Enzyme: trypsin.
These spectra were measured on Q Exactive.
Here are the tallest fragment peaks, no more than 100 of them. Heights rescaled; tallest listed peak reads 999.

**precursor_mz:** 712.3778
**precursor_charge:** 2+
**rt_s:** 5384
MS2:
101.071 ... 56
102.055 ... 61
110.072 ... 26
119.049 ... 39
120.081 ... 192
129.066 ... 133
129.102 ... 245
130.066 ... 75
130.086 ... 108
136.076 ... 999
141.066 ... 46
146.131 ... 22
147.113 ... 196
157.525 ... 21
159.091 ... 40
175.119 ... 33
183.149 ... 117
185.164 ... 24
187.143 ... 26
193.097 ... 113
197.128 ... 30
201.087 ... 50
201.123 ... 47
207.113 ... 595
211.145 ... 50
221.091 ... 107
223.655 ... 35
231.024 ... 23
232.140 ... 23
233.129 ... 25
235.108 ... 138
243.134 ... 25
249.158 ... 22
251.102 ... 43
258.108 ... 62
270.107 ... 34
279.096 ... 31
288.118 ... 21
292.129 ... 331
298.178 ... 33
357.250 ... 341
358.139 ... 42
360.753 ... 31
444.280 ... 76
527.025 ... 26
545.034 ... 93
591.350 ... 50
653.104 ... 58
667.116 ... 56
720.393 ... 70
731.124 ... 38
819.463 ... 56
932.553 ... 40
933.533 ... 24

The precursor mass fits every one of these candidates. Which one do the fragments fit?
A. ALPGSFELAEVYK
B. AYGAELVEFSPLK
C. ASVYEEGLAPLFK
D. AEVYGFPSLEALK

Option: B; peptide: AYGAELVEFSPLK. Count of matched b and y ions: 1 for A, 9 for B, 1 for C and 2 for D.

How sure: 99%
Labelled peaks: 147.113 = y1 +K; 357.250 = y3 +PL; 444.280 = y4 +S; 591.350 = y5 +F; 720.393 = y6 +E; 819.463 = y7 +V; 932.553 = y8 +L; 235.108 = b2 +AY; 292.129 = b3 +G; 129.102 = y1-H2O; 130.086 = y1-NH3; 207.113 = a2; 101.071 = internal GA-CO; 129.066 = internal GA; 183.149 = internal PL-CO; 193.097 = internal YG-CO; 201.087 = internal AE; 211.145 = internal PL; 221.091 = internal YG; 243.134 = internal EL; 258.108 = internal GAE; 298.178 = internal SPL; 102.055 = imm. E; 120.081 = imm. F; 136.076 = imm. Y